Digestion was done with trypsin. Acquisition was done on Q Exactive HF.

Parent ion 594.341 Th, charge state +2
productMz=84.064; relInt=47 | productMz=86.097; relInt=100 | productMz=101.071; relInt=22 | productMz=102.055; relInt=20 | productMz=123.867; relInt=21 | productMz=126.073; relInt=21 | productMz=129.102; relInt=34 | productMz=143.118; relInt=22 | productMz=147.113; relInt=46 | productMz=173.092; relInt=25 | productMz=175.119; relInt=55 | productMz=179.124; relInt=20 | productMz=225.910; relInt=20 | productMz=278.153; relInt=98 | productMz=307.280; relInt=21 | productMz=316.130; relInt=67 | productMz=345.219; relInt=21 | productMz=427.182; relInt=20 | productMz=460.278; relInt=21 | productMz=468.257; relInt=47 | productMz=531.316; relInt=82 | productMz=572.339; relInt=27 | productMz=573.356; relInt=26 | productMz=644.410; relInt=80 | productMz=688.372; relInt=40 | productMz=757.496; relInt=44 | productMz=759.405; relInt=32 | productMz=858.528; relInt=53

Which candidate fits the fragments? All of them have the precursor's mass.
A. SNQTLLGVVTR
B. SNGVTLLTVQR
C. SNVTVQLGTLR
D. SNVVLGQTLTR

Answer: A
In terms of matched b and y ions, the counts are 5 for A, 1 for B, 1 for C and 1 for D.

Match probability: 99%
Fragment matches: y1 = 175.119; y5 = 531.316; y6 = 644.410; y7 = 757.496; y8 = 858.528; immonium L/I = 86.097; immonium Q = 101.071